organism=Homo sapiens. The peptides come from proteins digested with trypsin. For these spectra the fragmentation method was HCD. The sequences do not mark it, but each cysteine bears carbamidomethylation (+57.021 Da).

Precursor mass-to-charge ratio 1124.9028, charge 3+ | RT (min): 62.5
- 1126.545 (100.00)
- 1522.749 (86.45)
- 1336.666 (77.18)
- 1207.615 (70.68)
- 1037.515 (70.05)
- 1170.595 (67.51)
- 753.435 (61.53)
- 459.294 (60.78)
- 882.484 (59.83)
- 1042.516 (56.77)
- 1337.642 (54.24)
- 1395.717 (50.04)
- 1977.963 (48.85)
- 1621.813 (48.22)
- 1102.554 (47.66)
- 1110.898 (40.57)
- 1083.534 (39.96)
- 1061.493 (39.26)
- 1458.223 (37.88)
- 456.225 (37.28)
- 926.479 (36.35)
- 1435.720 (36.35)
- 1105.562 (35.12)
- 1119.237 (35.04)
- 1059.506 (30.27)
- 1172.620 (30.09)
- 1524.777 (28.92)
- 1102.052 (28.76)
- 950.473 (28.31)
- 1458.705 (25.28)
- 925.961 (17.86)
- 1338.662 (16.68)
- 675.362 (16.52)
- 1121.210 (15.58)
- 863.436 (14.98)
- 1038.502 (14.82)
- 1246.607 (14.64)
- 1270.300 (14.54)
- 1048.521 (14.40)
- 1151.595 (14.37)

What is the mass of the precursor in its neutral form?
M = (m/z − 1.00728) × 3 = 3371.687 Da.

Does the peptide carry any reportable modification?
Yes. To report: carbamylation on the N-terminus.

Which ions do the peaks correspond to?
[(459.294, "y4"), (675.362, "y6"), (863.436, "y8"), (950.473, "y9"), (1037.515, "y10"), (1207.615, "y12"), (1336.666, "y13"), (1435.720, "y14"), (1522.749, "y15"), (1621.813, "y16"), (1977.963, "y19"), (1102.052, "y21++"), (753.435, "b6"), (882.484, "b7"), (1042.516, "b8"), (1170.595, "b9"), (1395.717, "b11"), (925.961, "b15++"), (1083.534, "b18++"), (1246.607, "b22-H2O++"), (1119.237, "p-NH3+++"), (456.225, "PCVV internal"), (1102.554, "y21++ isotope")]

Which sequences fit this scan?
1) (+43.01)-QNLRVVECKPQPCVVSVEGLSSSTTDAQLK 99%

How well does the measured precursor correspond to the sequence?
Using the theoretical m/z of 1124.9011, one obtains an error of +1.6 ppm.

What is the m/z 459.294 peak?
The peak at m/z 459.294 is y4: the last 4 residues (AQLK), charge 1+.

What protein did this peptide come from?
RNA-binding protein 33 (RBM33, Q96EV2), residues 1086 to 1115.

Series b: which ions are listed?
b6, b7, b8, b9, b11, b15 and b18.